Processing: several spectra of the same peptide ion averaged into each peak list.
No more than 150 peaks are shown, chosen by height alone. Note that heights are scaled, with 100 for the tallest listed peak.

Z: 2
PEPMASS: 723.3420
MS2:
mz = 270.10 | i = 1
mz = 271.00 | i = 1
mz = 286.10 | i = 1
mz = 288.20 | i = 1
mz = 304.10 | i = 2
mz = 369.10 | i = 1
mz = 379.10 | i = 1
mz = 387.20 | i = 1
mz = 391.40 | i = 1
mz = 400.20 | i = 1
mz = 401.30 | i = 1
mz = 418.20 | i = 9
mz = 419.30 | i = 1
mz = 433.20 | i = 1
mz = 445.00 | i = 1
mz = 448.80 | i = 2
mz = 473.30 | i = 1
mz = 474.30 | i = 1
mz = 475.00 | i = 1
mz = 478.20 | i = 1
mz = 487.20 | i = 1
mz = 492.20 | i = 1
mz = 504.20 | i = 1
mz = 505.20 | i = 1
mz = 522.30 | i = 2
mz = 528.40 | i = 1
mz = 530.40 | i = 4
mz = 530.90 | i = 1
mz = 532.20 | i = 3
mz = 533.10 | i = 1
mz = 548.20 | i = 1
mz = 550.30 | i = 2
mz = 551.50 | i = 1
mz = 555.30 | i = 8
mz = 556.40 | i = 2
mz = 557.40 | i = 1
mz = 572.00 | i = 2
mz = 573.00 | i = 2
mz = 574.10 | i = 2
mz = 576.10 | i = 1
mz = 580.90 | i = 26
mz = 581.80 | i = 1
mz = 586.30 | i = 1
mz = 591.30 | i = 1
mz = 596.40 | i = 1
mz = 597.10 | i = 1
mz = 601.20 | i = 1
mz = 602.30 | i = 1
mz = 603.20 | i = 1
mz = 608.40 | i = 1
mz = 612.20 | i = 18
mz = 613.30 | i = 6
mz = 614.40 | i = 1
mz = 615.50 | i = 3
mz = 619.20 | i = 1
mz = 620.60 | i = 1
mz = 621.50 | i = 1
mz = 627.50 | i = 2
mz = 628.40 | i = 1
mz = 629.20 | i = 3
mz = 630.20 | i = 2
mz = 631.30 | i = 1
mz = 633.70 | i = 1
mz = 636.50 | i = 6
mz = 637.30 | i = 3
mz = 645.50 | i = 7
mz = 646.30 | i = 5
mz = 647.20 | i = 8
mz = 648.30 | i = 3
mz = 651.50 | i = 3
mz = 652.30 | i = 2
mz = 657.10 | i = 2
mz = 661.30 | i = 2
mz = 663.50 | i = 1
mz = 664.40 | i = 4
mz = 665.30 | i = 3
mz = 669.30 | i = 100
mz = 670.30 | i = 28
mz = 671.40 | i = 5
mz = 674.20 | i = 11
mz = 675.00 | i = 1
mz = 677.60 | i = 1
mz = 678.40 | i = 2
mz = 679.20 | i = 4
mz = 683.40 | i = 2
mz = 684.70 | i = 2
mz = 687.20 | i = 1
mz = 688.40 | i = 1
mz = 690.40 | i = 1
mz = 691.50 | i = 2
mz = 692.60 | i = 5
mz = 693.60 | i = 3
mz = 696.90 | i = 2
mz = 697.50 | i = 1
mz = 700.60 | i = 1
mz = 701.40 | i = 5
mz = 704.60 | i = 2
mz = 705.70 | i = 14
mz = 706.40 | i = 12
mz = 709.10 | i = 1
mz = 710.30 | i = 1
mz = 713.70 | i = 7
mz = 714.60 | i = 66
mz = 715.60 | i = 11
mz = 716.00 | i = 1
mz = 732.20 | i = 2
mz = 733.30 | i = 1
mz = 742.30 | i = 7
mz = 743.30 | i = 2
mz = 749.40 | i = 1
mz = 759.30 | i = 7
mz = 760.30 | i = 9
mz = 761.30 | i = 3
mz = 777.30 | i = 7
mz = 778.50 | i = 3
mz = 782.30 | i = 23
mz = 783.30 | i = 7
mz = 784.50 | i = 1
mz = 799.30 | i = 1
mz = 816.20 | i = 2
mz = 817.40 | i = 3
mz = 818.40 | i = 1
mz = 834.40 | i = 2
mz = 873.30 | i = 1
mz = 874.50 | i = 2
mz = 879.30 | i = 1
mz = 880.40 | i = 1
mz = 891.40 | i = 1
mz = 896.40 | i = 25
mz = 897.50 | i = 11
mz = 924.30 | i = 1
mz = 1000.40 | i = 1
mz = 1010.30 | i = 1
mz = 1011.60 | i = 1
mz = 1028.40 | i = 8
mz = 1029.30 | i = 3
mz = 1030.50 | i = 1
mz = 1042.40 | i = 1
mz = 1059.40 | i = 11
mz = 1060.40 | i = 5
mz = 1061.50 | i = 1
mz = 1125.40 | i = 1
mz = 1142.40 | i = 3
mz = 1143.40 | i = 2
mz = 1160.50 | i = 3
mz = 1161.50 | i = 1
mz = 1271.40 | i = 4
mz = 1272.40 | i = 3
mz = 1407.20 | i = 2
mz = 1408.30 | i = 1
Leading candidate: VGETYNIGGHNER (confident)
Mods: none
Formula: C60H92N20O22
Calculated mass: 1444.6695 Da
Source protein: dTDP-glucose 4,6-dehydratase 2 (rffG, P27830)
Order taken from the database: G2-E3
Ions assigned: {"304.10": "y2", "418.20": "y3", "419.30": "y3 iso1", "532.20": "b5-H2O", "533.10": "b5-H2O iso1", "550.30": "b5", "555.30": "y4", "556.40": "y4 iso1", "580.90": "y10++", "612.20": "y5", "613.30": "y5 iso1", "647.20": "b6-NH3", "648.30": "b6-NH3 iso1", "669.30": "y6", "670.30": "y6 iso1", "674.20": "y12++", "714.60": "precursor-H2O++", "759.30": "b7-H2O", "760.30": "b7-NH3", "761.30": "b7-NH3 iso1", "777.30": "b7", "782.30": "y7", "783.30": "y7 iso1", "817.40": "b8-NH3", "818.40": "b8-NH3 iso1", "896.40": "y8", "897.50": "y8 iso1", "1028.40": "b10", "1029.30": "b10 iso1", "1059.40": "y9", "1060.40": "y9 iso1", "1160.50": "y10", "1161.50": "y10 iso1", "1271.40": "b12"}

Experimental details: This sample is of Escherichia coli origin. Fragmentation | CID. The fragment scans are low resolution (about ±0.5 m/z).